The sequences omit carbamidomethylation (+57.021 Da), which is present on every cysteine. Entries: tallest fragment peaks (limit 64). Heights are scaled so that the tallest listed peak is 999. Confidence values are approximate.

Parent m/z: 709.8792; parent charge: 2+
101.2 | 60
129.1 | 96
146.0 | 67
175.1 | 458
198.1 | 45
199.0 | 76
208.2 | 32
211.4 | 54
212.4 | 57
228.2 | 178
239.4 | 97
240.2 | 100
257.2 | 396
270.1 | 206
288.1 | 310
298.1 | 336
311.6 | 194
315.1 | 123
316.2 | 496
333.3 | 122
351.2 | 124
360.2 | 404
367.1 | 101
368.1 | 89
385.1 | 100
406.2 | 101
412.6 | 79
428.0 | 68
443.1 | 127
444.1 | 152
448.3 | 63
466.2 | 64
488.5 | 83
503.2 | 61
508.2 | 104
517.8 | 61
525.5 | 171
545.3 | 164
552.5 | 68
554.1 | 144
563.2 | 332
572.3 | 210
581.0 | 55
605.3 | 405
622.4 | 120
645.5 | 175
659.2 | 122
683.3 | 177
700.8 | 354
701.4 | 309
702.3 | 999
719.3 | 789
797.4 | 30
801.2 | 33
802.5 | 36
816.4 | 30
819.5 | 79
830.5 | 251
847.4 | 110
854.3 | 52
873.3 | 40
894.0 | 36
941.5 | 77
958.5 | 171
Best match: (ac)-SSVQQQPPPPRR
Posterior probability: 99%
Modified residues: acetylation on the N-terminus | Theoretical neutral mass: 1417.7426 Da | Bonds covered: 8 of 11 | Measured neutral mass: 1417.744 Da | Order not fixed by the main ion series: S2-V3, P9-R11
Assignments: 175.1 (y1); 525.5 (y4); 622.4 (y5); 719.3 (y6); 360.2 (y6 2+); 847.4 (y7); 488.5 (y8 2+); 552.5 (y9 2+); 645.5 (y11 2+); 316.2 (b3); 444.1 (b4); 572.3 (b5); 797.4 (b7); 508.2 (y4-NH3); 830.5 (y7-NH3); 958.5 (y8-NH3); 199.0 (b2-H2O); 298.1 (b3-H2O); 554.1 (b5-H2O); 683.3 (b6-NH3); 288.1 (a3); 700.8 (p-H2O 2+)

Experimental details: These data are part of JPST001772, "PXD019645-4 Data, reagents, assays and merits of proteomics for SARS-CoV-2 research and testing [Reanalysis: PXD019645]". Proteins were proteolysed with trypsin. Spectra were acquired on Orbitrap Fusion Lumos. Fragment m/z values are accurate only to about 0.5.